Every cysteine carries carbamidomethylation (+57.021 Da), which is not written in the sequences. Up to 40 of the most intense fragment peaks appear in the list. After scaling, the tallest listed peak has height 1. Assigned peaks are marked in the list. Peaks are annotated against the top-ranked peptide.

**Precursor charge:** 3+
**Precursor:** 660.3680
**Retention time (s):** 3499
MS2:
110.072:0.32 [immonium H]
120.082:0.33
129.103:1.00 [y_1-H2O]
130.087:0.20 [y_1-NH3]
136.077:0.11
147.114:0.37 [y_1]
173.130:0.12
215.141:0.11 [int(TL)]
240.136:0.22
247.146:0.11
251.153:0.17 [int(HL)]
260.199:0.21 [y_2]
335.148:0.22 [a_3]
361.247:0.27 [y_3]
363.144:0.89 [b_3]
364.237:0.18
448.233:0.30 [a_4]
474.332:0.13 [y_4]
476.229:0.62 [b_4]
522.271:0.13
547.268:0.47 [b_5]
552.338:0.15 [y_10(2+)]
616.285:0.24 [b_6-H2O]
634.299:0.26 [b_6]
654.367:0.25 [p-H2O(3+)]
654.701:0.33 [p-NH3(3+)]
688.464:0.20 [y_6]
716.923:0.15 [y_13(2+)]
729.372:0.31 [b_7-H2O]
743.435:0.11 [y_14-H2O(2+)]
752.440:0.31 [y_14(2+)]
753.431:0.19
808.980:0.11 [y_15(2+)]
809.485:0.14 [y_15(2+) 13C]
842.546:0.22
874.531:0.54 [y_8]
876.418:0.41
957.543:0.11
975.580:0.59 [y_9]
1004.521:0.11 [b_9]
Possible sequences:
- [Gln->pyro-Glu]-QNHLASLEKTGETLLTLK (99%)
Modified residues: cyclisation to pyroglutamate on the N-terminus
Chemical formula: C87H147N23O29
Precursor error: +4.4 ppm
Protein's organism: Homo sapiens
Order not fixed by the main ion series: Q1-H3, L7-E8, G11-E12, T13-L14

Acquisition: This one is from Homo sapiens. Peptides were generated by digestion with trypsin. These are HCD spectra.